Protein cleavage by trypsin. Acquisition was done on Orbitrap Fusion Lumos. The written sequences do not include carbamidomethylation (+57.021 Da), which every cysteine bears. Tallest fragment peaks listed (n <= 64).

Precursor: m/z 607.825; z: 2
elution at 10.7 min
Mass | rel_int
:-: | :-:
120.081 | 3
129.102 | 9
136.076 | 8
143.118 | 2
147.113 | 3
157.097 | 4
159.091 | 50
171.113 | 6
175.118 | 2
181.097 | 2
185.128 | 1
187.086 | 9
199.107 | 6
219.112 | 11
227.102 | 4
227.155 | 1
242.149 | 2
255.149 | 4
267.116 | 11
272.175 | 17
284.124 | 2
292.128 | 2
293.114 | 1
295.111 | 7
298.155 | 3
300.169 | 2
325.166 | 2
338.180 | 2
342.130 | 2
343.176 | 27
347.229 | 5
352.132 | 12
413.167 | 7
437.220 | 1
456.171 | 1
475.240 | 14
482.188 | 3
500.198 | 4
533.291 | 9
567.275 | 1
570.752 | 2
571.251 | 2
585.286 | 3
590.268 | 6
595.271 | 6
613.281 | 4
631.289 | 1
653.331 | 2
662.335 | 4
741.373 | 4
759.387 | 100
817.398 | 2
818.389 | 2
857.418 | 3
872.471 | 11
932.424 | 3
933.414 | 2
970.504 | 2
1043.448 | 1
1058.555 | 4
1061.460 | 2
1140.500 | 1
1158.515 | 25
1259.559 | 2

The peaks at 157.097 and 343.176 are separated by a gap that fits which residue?
Difference 186.079, in line with tryptophan (W) (residue mass 186.079).

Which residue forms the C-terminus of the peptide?
The residue is lysine (K).

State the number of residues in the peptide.
Its length is 11 residues.

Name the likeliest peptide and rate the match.
GVWIPEGESIK
Confidence in the match: 99%

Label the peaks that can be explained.
ion	m/z
y7	759.387
Imm-W	159.091
b3	343.176
internal WI-CO	272.175
y8	872.471
a2	129.102
y5	533.291
internal PEGE	413.167
internal PE-CO	199.107
y3	347.229
y7-H2O	741.373
internal PE	227.102
internal PEGES	500.198
y6	662.335
y9	1058.555
internal PEGESI	613.281
b2	157.097
y1	147.113
internal WI	300.169
internal PEG	284.124
b3-H2O	325.166